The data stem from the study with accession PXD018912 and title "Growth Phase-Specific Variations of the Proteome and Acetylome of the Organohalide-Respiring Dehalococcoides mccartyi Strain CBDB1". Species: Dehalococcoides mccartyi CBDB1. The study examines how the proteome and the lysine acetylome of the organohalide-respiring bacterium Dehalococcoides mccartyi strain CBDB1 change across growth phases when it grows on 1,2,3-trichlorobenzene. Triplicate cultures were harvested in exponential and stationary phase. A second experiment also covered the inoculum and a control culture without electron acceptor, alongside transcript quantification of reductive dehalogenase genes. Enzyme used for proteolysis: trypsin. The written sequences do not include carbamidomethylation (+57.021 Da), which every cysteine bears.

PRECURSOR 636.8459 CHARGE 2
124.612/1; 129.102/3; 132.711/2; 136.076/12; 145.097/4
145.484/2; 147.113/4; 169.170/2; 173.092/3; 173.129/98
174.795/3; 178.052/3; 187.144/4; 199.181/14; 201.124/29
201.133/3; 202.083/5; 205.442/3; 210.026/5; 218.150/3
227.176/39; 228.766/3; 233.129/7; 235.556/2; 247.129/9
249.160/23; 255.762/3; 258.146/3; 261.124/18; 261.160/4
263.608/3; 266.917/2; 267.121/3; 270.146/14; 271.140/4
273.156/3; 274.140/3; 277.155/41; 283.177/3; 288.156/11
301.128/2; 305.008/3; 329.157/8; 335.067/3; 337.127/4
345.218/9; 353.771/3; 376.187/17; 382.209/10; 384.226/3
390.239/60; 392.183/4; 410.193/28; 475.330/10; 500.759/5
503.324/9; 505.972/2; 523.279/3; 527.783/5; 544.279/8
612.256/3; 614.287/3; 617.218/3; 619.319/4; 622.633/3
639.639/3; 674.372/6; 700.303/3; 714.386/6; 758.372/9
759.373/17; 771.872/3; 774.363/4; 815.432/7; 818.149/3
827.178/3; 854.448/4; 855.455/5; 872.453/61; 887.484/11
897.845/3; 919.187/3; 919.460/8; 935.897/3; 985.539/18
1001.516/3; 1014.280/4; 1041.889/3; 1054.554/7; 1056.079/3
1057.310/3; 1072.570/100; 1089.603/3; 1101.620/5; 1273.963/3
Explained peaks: y1 (147.11), y4 (544.28), y6 (714.39), y7 (815.43), y8 (872.45), y9 (985.54), y10 (1072.57), b2 (201.12), b3 (288.16), y1-H2O (129.10), y2-NH3 (277.16), y8-H2O (854.45), y10-H2O (1054.55), y10-H2O²⁺ (527.78), b3-H2O (270.15), a2 (173.13), internal SIG (258.15), imm(Y) (136.08)
Peptide: TVSIGTGIYSFK
Confidence: almost certain
Modified residues: none; Formula: C59H93N13O18; Monoisotopic mass: 1271.6762 Da; Precursor mass error: +0.9 ppm; Backbone bonds with an ion: 7 of 11; From protein: Carbon monoxide dehydrogenase/acetyl-CoA synthase large subunit (acsC, A0A916KM56); Measured neutral mass: 1271.677 Da